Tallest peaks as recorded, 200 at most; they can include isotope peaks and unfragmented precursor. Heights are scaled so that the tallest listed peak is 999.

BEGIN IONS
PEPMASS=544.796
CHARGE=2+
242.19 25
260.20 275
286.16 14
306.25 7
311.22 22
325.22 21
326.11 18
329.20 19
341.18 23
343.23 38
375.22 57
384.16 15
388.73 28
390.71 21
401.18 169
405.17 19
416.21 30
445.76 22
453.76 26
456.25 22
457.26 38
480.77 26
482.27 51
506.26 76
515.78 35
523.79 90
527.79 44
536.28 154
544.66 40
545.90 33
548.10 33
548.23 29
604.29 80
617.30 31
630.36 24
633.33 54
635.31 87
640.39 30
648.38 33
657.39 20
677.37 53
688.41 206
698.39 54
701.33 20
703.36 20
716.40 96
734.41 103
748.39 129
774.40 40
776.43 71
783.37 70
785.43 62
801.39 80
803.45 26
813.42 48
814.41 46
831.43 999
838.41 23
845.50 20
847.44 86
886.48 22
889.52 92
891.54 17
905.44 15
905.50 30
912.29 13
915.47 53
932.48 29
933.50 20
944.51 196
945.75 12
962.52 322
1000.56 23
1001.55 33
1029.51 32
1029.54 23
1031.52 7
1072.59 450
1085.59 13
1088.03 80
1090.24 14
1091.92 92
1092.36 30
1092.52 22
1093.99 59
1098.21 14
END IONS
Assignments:
688.41 y(4)
803.45 y(5)
932.48 y(6)
401.18 b(3)
801.39 b(5)
785.43 y(5)-H2O
915.47 y(6)-NH3
783.37 b(5)-H2O
536.28 precursor-NH3 2+
Plausible peptides:
- REDWK(+86.04)LR (uncertain)

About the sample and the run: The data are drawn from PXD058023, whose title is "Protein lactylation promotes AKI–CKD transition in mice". Biological source: Mus musculus. The sample: material: kidney. Digestion enzyme: trypsin. Run on timsTOF Pro. Fragment m/z values are singly charged equivalents where a charge could be assigned, and as recorded otherwise.